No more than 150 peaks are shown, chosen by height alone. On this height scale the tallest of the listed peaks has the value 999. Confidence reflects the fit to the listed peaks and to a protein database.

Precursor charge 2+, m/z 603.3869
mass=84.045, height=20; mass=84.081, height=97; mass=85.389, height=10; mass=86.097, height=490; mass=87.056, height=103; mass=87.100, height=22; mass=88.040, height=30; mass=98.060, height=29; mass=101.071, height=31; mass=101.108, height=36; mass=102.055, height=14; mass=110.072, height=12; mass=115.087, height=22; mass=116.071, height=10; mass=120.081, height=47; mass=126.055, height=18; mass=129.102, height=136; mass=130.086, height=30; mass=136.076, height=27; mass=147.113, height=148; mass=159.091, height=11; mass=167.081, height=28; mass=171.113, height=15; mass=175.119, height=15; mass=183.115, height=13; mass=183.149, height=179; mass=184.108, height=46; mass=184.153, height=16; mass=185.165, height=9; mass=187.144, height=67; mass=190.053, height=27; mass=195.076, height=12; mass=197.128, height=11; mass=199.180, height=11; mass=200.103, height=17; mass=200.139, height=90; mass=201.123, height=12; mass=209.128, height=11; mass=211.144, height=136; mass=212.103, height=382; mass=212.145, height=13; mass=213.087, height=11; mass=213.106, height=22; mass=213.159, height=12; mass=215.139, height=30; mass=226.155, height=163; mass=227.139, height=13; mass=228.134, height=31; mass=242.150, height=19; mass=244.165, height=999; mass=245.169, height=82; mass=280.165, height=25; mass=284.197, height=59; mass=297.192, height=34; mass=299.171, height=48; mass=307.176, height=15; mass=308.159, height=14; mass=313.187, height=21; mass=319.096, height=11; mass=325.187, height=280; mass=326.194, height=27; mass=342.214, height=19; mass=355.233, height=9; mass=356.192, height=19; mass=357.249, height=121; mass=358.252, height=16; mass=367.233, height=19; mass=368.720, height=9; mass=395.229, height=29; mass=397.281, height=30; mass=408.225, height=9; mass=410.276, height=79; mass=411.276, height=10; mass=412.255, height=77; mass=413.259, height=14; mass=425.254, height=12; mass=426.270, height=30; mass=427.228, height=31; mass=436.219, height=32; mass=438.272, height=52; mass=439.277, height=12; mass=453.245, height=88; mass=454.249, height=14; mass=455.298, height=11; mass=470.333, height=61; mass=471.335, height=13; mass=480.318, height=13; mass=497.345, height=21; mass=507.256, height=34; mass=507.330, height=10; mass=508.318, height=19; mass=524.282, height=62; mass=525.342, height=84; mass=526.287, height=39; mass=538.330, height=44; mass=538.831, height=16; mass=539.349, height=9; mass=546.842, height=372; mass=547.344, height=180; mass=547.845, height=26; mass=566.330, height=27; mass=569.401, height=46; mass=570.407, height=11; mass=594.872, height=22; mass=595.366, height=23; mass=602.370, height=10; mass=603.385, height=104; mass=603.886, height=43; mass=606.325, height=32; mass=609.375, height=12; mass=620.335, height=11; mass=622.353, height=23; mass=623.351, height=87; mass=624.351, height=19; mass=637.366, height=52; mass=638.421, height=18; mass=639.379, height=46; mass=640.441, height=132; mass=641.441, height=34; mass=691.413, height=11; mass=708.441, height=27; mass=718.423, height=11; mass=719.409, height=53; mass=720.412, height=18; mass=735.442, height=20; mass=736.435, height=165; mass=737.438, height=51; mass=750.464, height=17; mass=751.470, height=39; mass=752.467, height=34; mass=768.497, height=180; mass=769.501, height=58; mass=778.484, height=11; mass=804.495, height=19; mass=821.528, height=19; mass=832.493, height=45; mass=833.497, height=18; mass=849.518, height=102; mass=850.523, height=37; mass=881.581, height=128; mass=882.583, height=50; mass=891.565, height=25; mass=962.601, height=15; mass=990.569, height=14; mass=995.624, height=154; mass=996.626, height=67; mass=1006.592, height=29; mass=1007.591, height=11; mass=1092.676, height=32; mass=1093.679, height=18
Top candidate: LNPIAILRAPK
Confidence: 0.65
Other possibilities: LNIPAILRAPK [0.05]
The order of two neighbouring residues is in doubt.
Neutral mass: 1204.759 Da
Annotation (first sequence): K-NH3 immonium at 84.081, L/I immonium at 86.097, N immonium at 87.056, L/I immonium iso1 at 87.100, K immonium at 101.108, y1-H2O at 129.102, y1-NH3 at 130.086, y1 at 147.113, a2 at 200.139, y2-NH3 at 227.139, b2 at 228.134, y2 at 244.165, y2 iso1 at 245.169, a3 at 297.192, b3-H2O at 307.176, b3-NH3 at 308.159, b3 at 325.187, b3 iso1 at 326.194, b4 at 438.272, b4 iso1 at 439.277, y10-NH3(2+) at 538.330, y10-NH3(2+) iso1 at 538.831, y10(2+) at 546.842, y10(2+) iso1 at 547.344, y10(2+) iso2 at 547.845, precursor-NH3(2+) at 594.872, precursor(2+) at 603.385, precursor(2+) iso1 at 603.886, y7-NH3 at 751.470, y7-NH3 iso1 at 752.467, y7 at 768.497, y7 iso1 at 769.501, y8 at 881.581, y8 iso1 at 882.583, b8 at 891.565, b9 at 962.601, y10 at 1092.676, y10 iso1 at 1093.679

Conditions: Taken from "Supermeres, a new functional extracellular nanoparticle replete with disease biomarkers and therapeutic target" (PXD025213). Species sampled: Homo sapiens. Cleavage enzyme: trypsin. Instrument: Q Exactive Plus (fragmentation by HCD).